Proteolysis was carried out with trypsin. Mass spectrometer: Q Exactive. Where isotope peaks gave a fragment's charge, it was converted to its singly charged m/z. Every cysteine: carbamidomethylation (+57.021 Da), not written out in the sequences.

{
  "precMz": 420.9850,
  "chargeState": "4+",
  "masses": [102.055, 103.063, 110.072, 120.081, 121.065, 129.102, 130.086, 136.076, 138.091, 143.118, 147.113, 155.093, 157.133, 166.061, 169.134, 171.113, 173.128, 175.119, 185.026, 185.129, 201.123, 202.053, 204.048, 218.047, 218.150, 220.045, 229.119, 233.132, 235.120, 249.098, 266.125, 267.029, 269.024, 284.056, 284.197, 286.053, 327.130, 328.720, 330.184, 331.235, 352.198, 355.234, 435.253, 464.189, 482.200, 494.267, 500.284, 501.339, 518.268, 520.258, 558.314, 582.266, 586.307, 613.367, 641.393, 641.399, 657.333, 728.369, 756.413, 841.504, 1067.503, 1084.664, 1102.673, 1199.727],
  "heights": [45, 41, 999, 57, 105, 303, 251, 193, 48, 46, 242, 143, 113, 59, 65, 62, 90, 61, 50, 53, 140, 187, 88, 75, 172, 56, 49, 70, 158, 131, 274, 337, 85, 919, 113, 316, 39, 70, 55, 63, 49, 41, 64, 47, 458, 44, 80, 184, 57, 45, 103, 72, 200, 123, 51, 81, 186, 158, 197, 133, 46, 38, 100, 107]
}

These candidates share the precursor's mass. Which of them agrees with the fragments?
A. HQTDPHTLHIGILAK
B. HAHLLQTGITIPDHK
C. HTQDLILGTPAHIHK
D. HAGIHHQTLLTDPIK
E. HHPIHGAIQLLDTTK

Answer: A

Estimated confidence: confident
Matched peaks:
m/z 147.113: y1
m/z 218.150: y2
m/z 331.235: y3
m/z 501.339: y5
m/z 1102.673: y10
m/z 1199.727: y11
m/z 266.125: b2
m/z 482.200: b4
m/z 1067.503: b9
m/z 129.102: y1-18
m/z 130.086: y1-17
m/z 201.123: y2-17
m/z 1084.664: y10-18
m/z 249.098: b2-17
m/z 464.189: b4-18
m/z 284.197: int. IGI
m/z 352.198: int. HTL
m/z 355.234: int. GILA
m/z 586.307: int. PHTLH
m/z 110.072: imm. H